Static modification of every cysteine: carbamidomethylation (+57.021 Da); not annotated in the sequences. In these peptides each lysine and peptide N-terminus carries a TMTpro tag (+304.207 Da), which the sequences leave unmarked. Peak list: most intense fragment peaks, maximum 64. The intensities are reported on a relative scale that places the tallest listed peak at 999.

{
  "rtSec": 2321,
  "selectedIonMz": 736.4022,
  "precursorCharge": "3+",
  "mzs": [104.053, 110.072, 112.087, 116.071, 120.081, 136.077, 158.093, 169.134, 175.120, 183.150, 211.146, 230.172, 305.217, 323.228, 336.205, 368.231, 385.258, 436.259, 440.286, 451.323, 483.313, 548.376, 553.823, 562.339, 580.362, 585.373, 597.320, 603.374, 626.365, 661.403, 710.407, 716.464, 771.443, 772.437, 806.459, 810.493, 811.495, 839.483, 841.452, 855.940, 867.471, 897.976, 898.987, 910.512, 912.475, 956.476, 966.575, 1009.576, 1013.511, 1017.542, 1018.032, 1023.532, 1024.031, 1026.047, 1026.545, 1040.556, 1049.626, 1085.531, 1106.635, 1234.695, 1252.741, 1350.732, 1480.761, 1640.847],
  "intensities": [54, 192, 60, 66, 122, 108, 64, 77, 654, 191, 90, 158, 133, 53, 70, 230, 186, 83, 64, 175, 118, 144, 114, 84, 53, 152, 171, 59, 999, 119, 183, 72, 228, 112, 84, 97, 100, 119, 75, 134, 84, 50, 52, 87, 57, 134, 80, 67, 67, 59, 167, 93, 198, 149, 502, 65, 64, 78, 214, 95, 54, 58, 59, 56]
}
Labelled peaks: 175.120 y(1) +R, 385.258 y(3) +PI, 585.373 y(5) +SI, 771.443 y(7) +GE, 562.339 y(10) 2+ +PVR, 626.365 y(12) 2+ +GA, 597.320 b(2) +YE, 710.407 b(3) +I, 841.452 b(4) +M, 956.476 b(5) +D, 1013.511 b(6) +G, 158.093 y(1)-NH3, 368.231 y(3)-NH3, 910.512 y(8)-NH3, 1009.576 y(9)-NH3, 1106.635 y(10)-NH3, 553.823 y(10)-NH3 2+, 1234.695 y(12)-NH3, 1480.761 y(14)-NH3, 440.286 a(1), 183.150 int(IP-CO), 211.146 int(IP), 104.053 Imm-M, 112.087 Imm-R-NH3, 136.077 Imm-Y, 305.217 whole tag
Top hit: YEIMDGAPVRGESIPIR (99%)
PTMs: only the fixed ones; Theoretical neutral mass: 2206.1741 Da; Precursor error: +4.8 ppm; Explained intensity: 53%; Cleavages seen: 10 of 16; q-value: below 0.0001; Protein match: Vacuolar protein sorting-associated protein 26B (Vps26b, Q8C0E2); Residues: 231-247; Protein's organism: Mus musculus; Observed mass: 2206.185 Da; Order taken from the database: Y1-E2, P8-R10, G11-E12, S13-I14, P15-I16

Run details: The sample was sourced from Mus musculus. Sample conditions: material: medial prefrontal cortex. Cleaved with trypsin. Instrument = Orbitrap Fusion Lumos.